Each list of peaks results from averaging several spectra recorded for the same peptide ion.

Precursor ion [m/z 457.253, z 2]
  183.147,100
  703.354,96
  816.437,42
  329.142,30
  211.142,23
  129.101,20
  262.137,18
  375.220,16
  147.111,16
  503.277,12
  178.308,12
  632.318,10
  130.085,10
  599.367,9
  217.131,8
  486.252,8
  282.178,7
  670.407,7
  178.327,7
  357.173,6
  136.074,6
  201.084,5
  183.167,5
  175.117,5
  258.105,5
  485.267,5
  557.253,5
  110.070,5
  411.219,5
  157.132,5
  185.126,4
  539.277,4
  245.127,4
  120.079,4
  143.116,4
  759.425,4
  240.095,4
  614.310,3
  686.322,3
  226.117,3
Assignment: PIAEQLDK (confidence 99%)
Protein: Cytosol aminopeptidase (pepA, P68767)
Stretches of unproven order: none
What each peak is: a2 183.147 | y6 703.354 | y7 816.437 | internal AEQ 329.142 | b2 211.142 | y1-H2O 129.101 | y2 262.137 | y3 375.220 | y1 147.111 | y4 503.277 | y5 632.318 | y1-NH3 130.085 | y4-NH3 486.252 | b3 282.178 | internal QLD 357.173 | internal AE 201.084 | internal EQ 258.105 | y4-H2O 485.267 | b4 411.219 | internal IA-CO 157.132 | internal IA 185.126 | b5 539.277 | internal EQ-H2O 240.095 | y5-H2O 614.310 | y6-NH3 686.322

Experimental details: Source species: Escherichia coli. Ions fragmented via HCD.